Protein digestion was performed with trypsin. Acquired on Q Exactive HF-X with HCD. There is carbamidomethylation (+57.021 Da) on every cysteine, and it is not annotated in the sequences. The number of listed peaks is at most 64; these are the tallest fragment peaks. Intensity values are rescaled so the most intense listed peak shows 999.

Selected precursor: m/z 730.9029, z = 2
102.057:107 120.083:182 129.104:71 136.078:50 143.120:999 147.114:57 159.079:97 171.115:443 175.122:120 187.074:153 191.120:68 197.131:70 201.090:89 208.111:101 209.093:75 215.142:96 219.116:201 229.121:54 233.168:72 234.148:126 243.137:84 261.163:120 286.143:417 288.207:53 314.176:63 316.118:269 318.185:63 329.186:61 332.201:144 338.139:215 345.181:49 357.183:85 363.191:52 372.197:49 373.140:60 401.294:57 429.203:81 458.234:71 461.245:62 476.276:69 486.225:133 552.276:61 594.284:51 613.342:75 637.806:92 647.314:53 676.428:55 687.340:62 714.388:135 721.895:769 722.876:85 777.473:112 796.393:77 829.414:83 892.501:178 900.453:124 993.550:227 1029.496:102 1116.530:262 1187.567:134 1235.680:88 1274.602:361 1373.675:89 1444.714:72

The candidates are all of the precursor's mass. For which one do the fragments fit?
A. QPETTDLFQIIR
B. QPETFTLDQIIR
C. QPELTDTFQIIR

QPELTDTFQIIR (C). Matches among the b and y ions: 4 for A, 4 for B and 7 for C.

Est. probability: 99%
Peak labels:
175.122,y1
288.207,y2
401.294,y3
676.428,y5
777.473,y6
892.501,y7
993.550,y8
1235.680,y10
208.111,b2-H2O
209.093,b2-NH3
338.139,b3-NH3
552.276,b5-NH3
721.895,parent-H2O²⁺
102.057,E immonium
120.083,F immonium